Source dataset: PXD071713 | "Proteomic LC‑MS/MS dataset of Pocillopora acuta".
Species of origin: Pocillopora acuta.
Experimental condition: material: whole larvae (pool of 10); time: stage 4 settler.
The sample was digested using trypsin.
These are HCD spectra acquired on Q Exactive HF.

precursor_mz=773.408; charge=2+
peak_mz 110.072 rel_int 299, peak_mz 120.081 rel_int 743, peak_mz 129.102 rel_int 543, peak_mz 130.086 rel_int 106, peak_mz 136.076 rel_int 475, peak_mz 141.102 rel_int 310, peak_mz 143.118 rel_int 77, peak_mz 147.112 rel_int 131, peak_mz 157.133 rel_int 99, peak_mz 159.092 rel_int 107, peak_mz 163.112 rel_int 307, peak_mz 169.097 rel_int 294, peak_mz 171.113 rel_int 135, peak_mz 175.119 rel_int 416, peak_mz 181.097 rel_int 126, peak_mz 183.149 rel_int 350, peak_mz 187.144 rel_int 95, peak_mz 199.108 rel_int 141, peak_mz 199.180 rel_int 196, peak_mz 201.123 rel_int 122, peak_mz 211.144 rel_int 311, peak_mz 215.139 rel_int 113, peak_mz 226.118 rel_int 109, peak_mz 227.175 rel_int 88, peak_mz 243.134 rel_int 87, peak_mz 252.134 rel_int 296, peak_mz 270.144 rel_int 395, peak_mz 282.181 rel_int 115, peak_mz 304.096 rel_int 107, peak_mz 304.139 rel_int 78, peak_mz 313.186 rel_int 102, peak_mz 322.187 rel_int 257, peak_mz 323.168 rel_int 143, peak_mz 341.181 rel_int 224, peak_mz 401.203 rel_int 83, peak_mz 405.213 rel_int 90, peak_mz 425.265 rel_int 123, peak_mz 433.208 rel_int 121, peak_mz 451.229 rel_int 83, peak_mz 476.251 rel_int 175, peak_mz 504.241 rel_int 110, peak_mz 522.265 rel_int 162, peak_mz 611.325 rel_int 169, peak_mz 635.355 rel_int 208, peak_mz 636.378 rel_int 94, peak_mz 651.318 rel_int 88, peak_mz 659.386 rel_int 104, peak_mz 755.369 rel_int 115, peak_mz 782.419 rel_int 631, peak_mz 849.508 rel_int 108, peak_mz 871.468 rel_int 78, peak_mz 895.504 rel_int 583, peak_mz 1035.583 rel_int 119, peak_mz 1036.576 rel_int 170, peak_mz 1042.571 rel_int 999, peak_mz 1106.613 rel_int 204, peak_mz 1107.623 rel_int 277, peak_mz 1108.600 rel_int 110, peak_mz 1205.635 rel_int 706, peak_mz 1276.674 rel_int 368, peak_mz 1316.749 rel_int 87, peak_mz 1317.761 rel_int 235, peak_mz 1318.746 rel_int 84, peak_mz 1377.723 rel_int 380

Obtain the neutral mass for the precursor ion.
That works out to 1544.801 Da: (m/z − 1.00728) × 2.

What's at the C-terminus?
Arginine, written R.

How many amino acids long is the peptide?
A total of 13 residues.

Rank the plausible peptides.
1) APTAYFIFLAEFR (confident, 99%)

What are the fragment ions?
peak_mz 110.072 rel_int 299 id ?, peak_mz 120.081 rel_int 743 id F immonium, peak_mz 129.102 rel_int 543 id ?, peak_mz 130.086 rel_int 106 id ?, peak_mz 136.076 rel_int 475 id Y immonium, peak_mz 141.102 rel_int 310 id a2, peak_mz 143.118 rel_int 77 id ?, peak_mz 147.112 rel_int 131 id ?, peak_mz 157.133 rel_int 99 id ?, peak_mz 159.092 rel_int 107 id ?, peak_mz 163.112 rel_int 307 id ?, peak_mz 169.097 rel_int 294 id b2, peak_mz 171.113 rel_int 135 id internal PT-CO, peak_mz 175.119 rel_int 416 id y1, peak_mz 181.097 rel_int 126 id internal PT-H2O, peak_mz 183.149 rel_int 350 id ?, peak_mz 187.144 rel_int 95 id ?, peak_mz 199.108 rel_int 141 id internal PT, peak_mz 199.180 rel_int 196 id ?, peak_mz 201.123 rel_int 122 id ?, peak_mz 211.144 rel_int 311 id ?, peak_mz 215.139 rel_int 113 id ?, peak_mz 226.118 rel_int 109 id ?, peak_mz 227.175 rel_int 88 id ?, peak_mz 243.134 rel_int 87 id ?, peak_mz 252.134 rel_int 296 id b3-H2O, peak_mz 270.144 rel_int 395 id b3, peak_mz 282.181 rel_int 115 id ?, peak_mz 304.096 rel_int 107 id ?, peak_mz 304.139 rel_int 78 id ?, peak_mz 313.186 rel_int 102 id a4, peak_mz 322.187 rel_int 257 id y2, peak_mz 323.168 rel_int 143 id b4-H2O, peak_mz 341.181 rel_int 224 id b4, peak_mz 401.203 rel_int 83 id ?, peak_mz 405.213 rel_int 90 id ?, peak_mz 425.265 rel_int 123 id ?, peak_mz 433.208 rel_int 121 id internal PTAY, peak_mz 451.229 rel_int 83 id y3, peak_mz 476.251 rel_int 175 id a5, peak_mz 504.241 rel_int 110 id b5, peak_mz 522.265 rel_int 162 id y4, peak_mz 611.325 rel_int 169 id ?, peak_mz 635.355 rel_int 208 id y5, peak_mz 636.378 rel_int 94 id ?, peak_mz 651.318 rel_int 88 id b6, peak_mz 659.386 rel_int 104 id ?, peak_mz 755.369 rel_int 115 id ?, peak_mz 782.419 rel_int 631 id y6, peak_mz 849.508 rel_int 108 id ?, peak_mz 871.468 rel_int 78 id ?, peak_mz 895.504 rel_int 583 id y7, peak_mz 1035.583 rel_int 119 id ?, peak_mz 1036.576 rel_int 170 id ?, peak_mz 1042.571 rel_int 999 id y8, peak_mz 1106.613 rel_int 204 id ?, peak_mz 1107.623 rel_int 277 id ?, peak_mz 1108.600 rel_int 110 id ?, peak_mz 1205.635 rel_int 706 id y9, peak_mz 1276.674 rel_int 368 id y10, peak_mz 1316.749 rel_int 87 id ?, peak_mz 1317.761 rel_int 235 id ?, peak_mz 1318.746 rel_int 84 id ?, peak_mz 1377.723 rel_int 380 id y11

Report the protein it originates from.
HMG box domain-containing protein (pdam_00008714, A0A3M6TG64, Pocillopora damicornis), residues 124 to 136 (shared; other genes: 1).

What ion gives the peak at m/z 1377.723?
m/z 1377.723 = y11; the last 11 residues (TAYFIFLAEFR), charge 1+.

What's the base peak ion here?
The peak at m/z 1042.571 is the ion y8, which here means the last 8 residues (FIFLAEFR), charge 1+.